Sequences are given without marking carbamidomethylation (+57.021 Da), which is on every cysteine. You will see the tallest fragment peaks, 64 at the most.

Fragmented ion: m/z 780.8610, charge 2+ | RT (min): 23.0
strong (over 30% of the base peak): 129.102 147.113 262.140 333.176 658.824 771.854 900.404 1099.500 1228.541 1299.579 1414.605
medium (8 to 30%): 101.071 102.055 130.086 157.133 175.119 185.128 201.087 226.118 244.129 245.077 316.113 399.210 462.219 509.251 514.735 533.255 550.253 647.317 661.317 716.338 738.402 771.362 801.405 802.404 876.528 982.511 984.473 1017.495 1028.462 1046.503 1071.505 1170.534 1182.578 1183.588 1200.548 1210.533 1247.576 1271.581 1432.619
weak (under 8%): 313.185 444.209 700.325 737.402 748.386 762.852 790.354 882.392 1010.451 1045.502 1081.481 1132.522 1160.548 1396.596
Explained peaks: 147.11: y1 +K, 262.14: y2 +D, 333.18: y3 +A, 462.22: y4 +E, 533.26: y5 +A, 661.32: y6 +Q, 790.35: y7 +E, 1017.50: y9 +RA, 509.25: y9^2+, 1132.52: y10 +D, 658.82: y12^2+ +AI, 716.34: y13^2+ +N[+0.9840], 245.08: b2 +EN[+0.9840], 316.11: b3 +A, 700.33: b6 +IDR, 771.36: b7 +A, 900.40: b8 +E, 1028.46: b9 +Q, 514.74: b9^2+, 1099.50: b10 +A, 550.25: b10^2+, 1228.54: b11 +E, 1299.58: b12 +A, 1414.61: b13 +D, 129.10: y1-H2O, 130.09: y1-NH3, 244.13: y2-H2O, 444.21: y4-H2O, 882.39: b8-H2O, 1010.45: b9-H2O, 1081.48: b10-H2O, 1210.53: b11-H2O, 1396.60: b13-H2O, 102.06: a1, 1071.51: a10, 1200.55: a11, 1271.58: a12, 771.85: parent-H2O^2+, 157.13: AI-CO internal, 185.13: AI internal, 201.09: AE internal, 101.07: imm(Q)
Putative peptide: EN[+0.9840]AIDRAEQAEADK [0.50]; EN[+0.9840]ALDRAEQAEADK [0.50]
The I/L forms fit the peaks equally well.

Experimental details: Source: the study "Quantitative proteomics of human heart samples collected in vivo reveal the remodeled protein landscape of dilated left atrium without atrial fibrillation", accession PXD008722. The sample was obtained from Homo sapiens. Recorded for this sample: material: right atrium biopsy; clinical group: mitral valve regurgitation; fraction: 5. Peptides were generated by digestion with trypsin. Fragment spectra were generated by HCD and measured on Q Exactive.